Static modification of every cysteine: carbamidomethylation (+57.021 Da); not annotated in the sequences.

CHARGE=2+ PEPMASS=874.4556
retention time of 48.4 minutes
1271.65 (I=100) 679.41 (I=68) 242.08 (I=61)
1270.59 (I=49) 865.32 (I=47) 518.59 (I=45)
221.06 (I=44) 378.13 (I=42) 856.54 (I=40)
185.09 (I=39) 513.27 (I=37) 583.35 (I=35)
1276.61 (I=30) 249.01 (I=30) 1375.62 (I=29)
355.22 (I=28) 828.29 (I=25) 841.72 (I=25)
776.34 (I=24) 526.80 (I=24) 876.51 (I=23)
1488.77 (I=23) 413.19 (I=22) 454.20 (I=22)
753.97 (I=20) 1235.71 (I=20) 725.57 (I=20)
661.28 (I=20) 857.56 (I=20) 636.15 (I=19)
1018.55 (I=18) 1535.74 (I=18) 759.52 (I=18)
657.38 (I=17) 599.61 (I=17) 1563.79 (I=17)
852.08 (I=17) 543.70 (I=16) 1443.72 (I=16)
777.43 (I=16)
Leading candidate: IQLVEEELDR[Label:13C(6)15N(4)]AQER[Label:13C(6)15N(4)]
Certainty: 99%
Formula: C60[13C]12H122N14[15N]8O27 | Error: -2.8 ppm | Share of listed intensity explained: 49% | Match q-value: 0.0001 | Precursor neutral mass: 1746.897 Da | Order not fixed by the main ion series: I1-Q2, V4-E5, E7-D9, A11-E13
Peak annotations: 679.41 y5 | 242.08 b2 | 865.32 p-H2O++ | 518.59 y8++ | 185.09 y1 | 513.27 y4 | 583.35 b5 | 1276.61 y10-H2O | 1375.62 y11-H2O | 355.22 b3 | 776.34 y6-H2O | 1488.77 y12-H2O | 454.20 b4 or y7++ | 753.97 y12++ | 1235.71 b10 | 661.28 y5-H2O | 1018.55 y8-H2O | 1563.79 b13

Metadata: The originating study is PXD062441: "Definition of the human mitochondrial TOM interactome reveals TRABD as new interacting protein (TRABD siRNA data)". Material from Homo sapiens was analysed. Conditions of this sample: strain: HEK293 Flp-In T-REx; material: whole cell lysate; medium: SILAC DMEM high glucose with 10% dialyzed FBS; time: 72 h after siRNA transfection; silac mix: TRABD siRNA versus non-targeting siRNA. Digestion enzyme: trypsin. These are HCD spectra acquired on Orbitrap Ascend. Fragment m/z values are accurate only to about 0.5.